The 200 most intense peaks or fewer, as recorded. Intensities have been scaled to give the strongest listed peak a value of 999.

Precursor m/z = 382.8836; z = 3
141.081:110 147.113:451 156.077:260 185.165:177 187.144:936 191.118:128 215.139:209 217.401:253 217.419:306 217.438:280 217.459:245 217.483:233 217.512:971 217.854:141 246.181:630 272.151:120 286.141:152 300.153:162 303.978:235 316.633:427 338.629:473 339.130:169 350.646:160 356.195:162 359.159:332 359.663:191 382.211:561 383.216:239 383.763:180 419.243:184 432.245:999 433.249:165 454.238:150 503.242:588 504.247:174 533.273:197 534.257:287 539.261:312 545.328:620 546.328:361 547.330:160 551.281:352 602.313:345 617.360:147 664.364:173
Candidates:
1. KGSTEVLGEVK	99%
Modifications: none; Theoretical neutral mass: 1145.6292 Da; Mass error: -0.2 ppm; Share of listed intensity explained: 35%; Cleavages seen: 5 of 10; Protein match: Sodium/potassium-transporting ATPase subunit beta (atp1b4, E7F9R1); Residues: 264-274; Neutral mass: 1145.629 Da
Fragment ions: y1 (147.11), y2 (246.18), int(GEV) (286.14), int(LGE) (300.15), b4-H2O (356.20), y4 (432.25), y4 M+1 (433.25), b5 (503.24), b5 M+1 (504.25), y5 (545.33), y5 M+1 (546.33), y5 M+2 (547.33), b6 (602.31)

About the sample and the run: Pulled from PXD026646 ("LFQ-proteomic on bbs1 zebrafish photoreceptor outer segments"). Sample from Danio rerio. The sample: material: photoreceptor outer segments (retina); genotype: wild type sibling; time: adult, 5 months; extract: sucrose gradient enriched outer segments. Proteolysis: trypsin. Fragment spectra were generated by HCD and measured on Q Exactive HF.